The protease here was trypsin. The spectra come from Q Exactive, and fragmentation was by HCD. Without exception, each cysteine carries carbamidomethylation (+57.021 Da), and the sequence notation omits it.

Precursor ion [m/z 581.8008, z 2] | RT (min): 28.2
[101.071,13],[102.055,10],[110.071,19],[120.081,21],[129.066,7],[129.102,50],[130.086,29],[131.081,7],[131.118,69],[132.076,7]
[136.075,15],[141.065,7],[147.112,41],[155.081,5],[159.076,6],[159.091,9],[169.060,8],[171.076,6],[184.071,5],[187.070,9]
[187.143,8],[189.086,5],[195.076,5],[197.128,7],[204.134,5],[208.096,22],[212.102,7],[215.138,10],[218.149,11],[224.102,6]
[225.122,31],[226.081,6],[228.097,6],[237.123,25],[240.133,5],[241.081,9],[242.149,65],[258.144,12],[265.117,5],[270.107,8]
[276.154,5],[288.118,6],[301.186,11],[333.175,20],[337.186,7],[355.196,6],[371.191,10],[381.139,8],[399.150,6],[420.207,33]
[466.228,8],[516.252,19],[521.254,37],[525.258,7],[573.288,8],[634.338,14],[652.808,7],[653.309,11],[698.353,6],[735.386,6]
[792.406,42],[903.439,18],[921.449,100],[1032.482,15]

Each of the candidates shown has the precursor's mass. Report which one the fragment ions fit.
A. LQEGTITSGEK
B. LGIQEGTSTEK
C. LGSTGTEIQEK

A. Matches (b and y ions) = 12 for A, 3 for B and 4 for C.

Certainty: confident, 99%
Marked peaks:
147.112 y1
276.154 y2
333.175 y3
420.207 y4
521.254 y5
634.338 y6
735.386 y7
792.406 y8
921.449 y9
525.258 y10(2+)
242.149 b2
371.191 b3
129.102 y1-H2O
130.086 y1-NH3
258.144 y2-H2O
903.439 y9-H2O
1032.482 y10-NH3
516.252 y10-H2O(2+)
225.122 b2-NH3
573.288 parent-NH3(2+)
131.081 internal-GT-CO
141.065 internal-GT-H2O
159.076 internal-GT
169.060 internal-EG-H2O
171.076 internal-TS-H2O
187.070 internal-EG
187.143 internal-TI-CO
189.086 internal-TS
197.128 internal-TI-H2O
215.138 internal-TI
270.107 internal-EGT-H2O
288.118 internal-EGT
101.071 imm. Q
102.055 imm. E